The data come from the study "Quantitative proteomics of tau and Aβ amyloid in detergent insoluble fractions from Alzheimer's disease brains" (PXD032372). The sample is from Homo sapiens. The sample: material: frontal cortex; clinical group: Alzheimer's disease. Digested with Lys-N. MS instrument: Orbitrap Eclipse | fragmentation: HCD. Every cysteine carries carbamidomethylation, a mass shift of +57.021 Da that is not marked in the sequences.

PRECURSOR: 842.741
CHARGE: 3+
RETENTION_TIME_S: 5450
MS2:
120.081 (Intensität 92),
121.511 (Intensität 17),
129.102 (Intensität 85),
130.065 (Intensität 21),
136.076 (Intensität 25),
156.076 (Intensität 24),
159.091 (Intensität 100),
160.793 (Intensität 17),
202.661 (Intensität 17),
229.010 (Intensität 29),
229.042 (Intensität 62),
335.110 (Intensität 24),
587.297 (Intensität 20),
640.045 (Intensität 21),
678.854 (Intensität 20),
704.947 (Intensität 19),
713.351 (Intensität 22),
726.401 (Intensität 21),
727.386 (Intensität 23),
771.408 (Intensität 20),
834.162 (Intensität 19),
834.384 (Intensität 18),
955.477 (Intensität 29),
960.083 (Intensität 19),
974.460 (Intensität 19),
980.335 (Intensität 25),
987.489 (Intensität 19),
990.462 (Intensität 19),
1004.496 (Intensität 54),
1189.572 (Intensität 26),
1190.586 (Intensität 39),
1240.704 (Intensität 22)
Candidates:
1. KSEEITTGSAWFSFLESHNKLD 0.90
Mods: none
Theoretical neutral mass: 2525.2074 Da
Intensity explained: 31%
Bonds covered: 4 of 21
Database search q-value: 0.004
Stretches of unproven order: K1-I5, T6-F12, S13-F14, L15-E16, S17-D22
Fragment matches: 713.35 y6, 955.48 y8, 1189.57 y10, 587.30 b5, 834.38 b15-NH3(2+), 120.08 imm. F, 159.09 imm. W